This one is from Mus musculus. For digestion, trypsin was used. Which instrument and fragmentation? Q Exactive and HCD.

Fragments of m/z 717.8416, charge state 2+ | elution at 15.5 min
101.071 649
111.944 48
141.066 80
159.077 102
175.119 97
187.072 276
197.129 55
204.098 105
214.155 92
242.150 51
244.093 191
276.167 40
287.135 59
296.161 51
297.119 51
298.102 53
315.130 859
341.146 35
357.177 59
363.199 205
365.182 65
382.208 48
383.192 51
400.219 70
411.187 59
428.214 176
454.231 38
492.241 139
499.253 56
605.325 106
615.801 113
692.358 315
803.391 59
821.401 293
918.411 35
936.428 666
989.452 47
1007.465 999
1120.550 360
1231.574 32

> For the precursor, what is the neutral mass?
1433.669 Da. Working: subtract the proton mass 1.00728 from the m/z, then multiply by 2.

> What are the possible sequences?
{"ADQLADESLESTR": "99%"}

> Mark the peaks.
101.071 -> immonium Q | 159.077 -> a2 | 175.119 -> y1 | 187.072 -> b2 | 214.155 -> QL-CO internal | 242.150 -> QL internal | 244.093 -> DQ internal | 276.167 -> y2 | 287.135 -> a3 | 297.119 -> b3-H2O | 298.102 -> b3-NH3 | 315.130 -> b3 | 357.177 -> DQL internal | 363.199 -> y3 | 400.219 -> a4 | 411.187 -> b4-NH3 | 428.214 -> b4 | 492.241 -> y4 | 499.253 -> b5 | 605.325 -> y5 | 615.801 -> y11-H2O^2 | 692.358 -> y6 | 803.391 -> y7-H2O | 821.401 -> y7 | 918.411 -> y8-H2O | 936.428 -> y8 | 989.452 -> y9-H2O | 1007.465 -> y9 | 1120.550 -> y10 | 1231.574 -> y11-NH3

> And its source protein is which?
Synaptosomal-associated protein 25 (Snap25, P60879), residues 18 to 30.

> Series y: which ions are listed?
y1, y2, y3, y4, y5, y6, y7, y8, y9 and y10.

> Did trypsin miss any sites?
It has none.